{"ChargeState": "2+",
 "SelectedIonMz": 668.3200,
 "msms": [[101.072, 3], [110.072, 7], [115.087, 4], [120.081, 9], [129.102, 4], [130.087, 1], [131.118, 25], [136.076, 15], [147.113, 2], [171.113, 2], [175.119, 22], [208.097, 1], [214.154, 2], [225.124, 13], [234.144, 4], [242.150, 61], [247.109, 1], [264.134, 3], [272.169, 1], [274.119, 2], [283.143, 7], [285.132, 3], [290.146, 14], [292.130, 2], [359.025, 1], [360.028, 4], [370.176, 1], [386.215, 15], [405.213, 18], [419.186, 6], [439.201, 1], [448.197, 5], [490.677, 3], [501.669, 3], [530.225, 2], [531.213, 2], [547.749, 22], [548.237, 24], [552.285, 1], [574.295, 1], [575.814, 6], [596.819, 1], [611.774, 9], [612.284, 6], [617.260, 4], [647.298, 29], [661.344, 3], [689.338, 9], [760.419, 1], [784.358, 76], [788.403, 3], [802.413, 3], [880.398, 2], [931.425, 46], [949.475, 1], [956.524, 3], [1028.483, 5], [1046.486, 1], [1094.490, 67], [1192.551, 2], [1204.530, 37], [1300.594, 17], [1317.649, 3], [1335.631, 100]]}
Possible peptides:
1. LQYFHVEEDR: firm
Mods: none; Elemental formula: C60H86N16O19; Precursor neutral mass: 1334.625 Da; Order not shown by the fragments: none
Interpreted peaks: 175.119 (y1+ +R); 290.146 (y2+ +D); 419.186 (y3+ +E); 548.237 (y4+ +E); 647.298 (y5+ +V); 784.358 (y6+ +H); 931.425 (y7+ +F); 1094.490 (y8+ +Y); 547.749 (y8++); 611.774 (y9++ +Q); 242.150 (b2+ +LQ); 405.213 (b3+ +Y); 552.285 (b4+ +F); 689.338 (b5+ +H); 788.403 (b6+ +V); 1046.486 (b8+ +EE); 530.225 (y4-H2O+); 1204.530 (y9-H2O+); 225.124 (b2-NH3+); 1028.483 (b8-H2O+); 214.154 (a2+); 661.344 (a5+); 760.419 (a6+); 1335.631 (p+); 264.134 (internal QY-CO); 285.132 (internal FH); 292.130 (internal QY); 439.201 (internal QYF); 448.197 (internal YFH); 101.072 (imm. Q); 110.072 (imm. H); 120.081 (imm. F); 136.076 (imm. Y)

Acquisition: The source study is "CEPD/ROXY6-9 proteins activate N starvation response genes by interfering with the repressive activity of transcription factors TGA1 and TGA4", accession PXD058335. Species of origin: Arabidopsis thaliana. Conditions of this sample: strain: Col-0; material: root; treatment: biotin 150 µM, 1 h; extract: streptavidin pull-down of biotinylated proteins. Protease for the digest: trypsin. Spectra were acquired on Q Exactive HF. Fragment m/z values are singly charged equivalents where a charge could be assigned, and as recorded otherwise.